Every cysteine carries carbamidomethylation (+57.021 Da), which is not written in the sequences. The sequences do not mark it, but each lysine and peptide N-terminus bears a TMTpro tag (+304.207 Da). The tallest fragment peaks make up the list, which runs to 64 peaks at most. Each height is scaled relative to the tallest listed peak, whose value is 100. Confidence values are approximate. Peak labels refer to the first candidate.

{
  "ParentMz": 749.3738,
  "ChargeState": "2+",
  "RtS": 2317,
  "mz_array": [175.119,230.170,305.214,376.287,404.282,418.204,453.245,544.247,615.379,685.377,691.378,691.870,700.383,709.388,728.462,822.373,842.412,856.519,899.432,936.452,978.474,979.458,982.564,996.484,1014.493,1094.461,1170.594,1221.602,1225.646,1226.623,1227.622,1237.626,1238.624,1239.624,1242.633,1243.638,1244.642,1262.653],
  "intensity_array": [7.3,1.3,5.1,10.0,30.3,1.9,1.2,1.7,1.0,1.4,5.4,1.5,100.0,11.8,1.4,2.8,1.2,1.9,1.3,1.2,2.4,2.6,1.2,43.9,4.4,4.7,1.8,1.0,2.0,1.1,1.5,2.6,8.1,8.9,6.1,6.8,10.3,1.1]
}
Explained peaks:
- 175.12: y1
- 305.21: whole tag
- 376.29: a1
- 404.28: b1
- 418.20: y3
- 453.25: PGGLQ internal
- 544.25: y5-H3PO4
- 615.38: b4
- 700.38: precursor-H3PO4(2+)
- 728.46: b5
- 842.41: y8-H3PO4
- 856.52: b6
- 899.43: y9-H3PO4
- 982.56: b8-H3PO4
- 996.48: y10-H3PO4
- 1094.46: y10
- 1225.65: b10-H3PO4
Likeliest peptide: VPGGLQGS[Phospho]QDR
Reliability: near certain
PTMs: phosphorylation on S8 | Molecular formula: C53[13C]7H102N17[15N]2O23P | Calculated monoisotopic mass: 1496.7309 Da | Bond coverage: 6 of 10 | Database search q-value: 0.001 | From protein: YLP motif-containing protein 1 (YLPM1, P49750) | Position in protein: 1093-1103 | Order taken from the database: P2-G4, G7-S8, Q9-D10

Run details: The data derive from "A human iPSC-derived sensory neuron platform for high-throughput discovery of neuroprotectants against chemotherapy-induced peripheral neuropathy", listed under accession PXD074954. Sample: Homo sapiens. SDS lysis, reduction/alkylation, methanol/chloroform precipitation, Lys-C/trypsin digestion, Fe-NTA phosphopeptide enrichment, TMTpro 18plex labelling, high-pH reversed-phase fractionation into 24 fractions, LC-MS/MS on Orbitrap Ascend. enzyme=trypsin. Instrument = Orbitrap Ascend; fragmentation = HCD.